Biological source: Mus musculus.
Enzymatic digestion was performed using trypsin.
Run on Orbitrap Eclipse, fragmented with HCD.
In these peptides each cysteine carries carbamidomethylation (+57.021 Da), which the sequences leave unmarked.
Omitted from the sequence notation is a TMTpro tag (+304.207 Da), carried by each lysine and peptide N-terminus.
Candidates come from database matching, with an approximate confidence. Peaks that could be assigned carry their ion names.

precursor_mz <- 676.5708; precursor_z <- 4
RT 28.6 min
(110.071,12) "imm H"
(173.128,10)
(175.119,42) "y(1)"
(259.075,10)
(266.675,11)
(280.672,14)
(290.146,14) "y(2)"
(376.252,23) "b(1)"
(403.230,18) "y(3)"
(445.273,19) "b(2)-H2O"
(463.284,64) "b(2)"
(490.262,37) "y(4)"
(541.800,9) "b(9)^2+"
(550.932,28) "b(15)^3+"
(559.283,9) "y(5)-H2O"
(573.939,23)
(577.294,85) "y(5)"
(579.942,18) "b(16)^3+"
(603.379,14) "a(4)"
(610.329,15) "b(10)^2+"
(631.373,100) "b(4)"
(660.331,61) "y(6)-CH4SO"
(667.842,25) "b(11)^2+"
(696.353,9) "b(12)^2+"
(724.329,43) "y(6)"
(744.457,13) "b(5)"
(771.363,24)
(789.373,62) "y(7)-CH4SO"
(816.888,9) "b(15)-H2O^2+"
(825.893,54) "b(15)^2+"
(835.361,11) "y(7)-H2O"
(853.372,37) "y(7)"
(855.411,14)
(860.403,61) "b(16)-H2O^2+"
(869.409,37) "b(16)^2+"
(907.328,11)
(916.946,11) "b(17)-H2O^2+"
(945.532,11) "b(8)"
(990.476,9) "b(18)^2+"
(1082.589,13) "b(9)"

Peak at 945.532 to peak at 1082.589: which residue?
The gap is 137.057, which matches histidine (H), residue mass 137.059.

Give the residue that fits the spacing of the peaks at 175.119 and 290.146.
For a gap of 115.027, the match is aspartate (D), with residue mass 115.027.

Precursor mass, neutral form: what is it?
Neutral mass = 4 × (m/z − 1.00728) = 2702.254 Da.

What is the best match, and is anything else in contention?
ASPALGSGHHDGSGDSLEM(+15.99)SSLDR
Confidence: confident

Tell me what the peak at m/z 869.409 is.
Assignment for m/z 869.409: b(16)^2+, i.e. the first 16 residues (ASPALGSGHHDGSGDS), charge 2+.

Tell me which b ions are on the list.
b1, b2, b4, b5, b8, b9, b10, b11, b12, b15, b16 and b18.

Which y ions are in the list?
y1, y2, y3, y4, y5, y6 and y7.